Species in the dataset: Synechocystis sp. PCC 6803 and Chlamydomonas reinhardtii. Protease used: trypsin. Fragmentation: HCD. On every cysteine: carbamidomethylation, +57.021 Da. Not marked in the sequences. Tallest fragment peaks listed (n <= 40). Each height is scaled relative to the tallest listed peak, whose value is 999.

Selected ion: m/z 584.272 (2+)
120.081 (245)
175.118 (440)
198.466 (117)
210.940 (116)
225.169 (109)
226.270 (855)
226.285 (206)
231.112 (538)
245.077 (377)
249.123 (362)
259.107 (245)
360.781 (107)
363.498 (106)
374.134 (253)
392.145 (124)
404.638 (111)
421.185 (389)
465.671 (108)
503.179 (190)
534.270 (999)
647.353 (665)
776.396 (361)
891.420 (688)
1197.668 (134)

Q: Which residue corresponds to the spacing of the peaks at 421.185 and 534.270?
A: Gap: 113.085 | Match: leucine or isoleucine (L/I) | Residue mass: 113.084

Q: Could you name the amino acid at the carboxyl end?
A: Arginine, R.

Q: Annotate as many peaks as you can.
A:
* 120.081 = Imm-F
* 175.118 = y1
* 245.077 = int DE
* 249.123 = a2
* 259.107 = b2-H2O
* 374.134 = b3-H2O
* 392.145 = b3
* 421.185 = y3
* 503.179 = b4-H2O
* 534.270 = y4
* 647.353 = y5
* 776.396 = y6
* 891.420 = y7

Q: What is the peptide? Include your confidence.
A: EFDELLMDR (99%)

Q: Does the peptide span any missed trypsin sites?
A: None were missed.

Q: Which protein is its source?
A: Uncharacterized protein (CHLRE_07g355900v5, A0A2K3DLM0, Chlamydomonas reinhardtii), residues 297 to 305.

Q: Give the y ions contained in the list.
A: y1, y3, y4, y5, y6 and y7.

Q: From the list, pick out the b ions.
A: b3.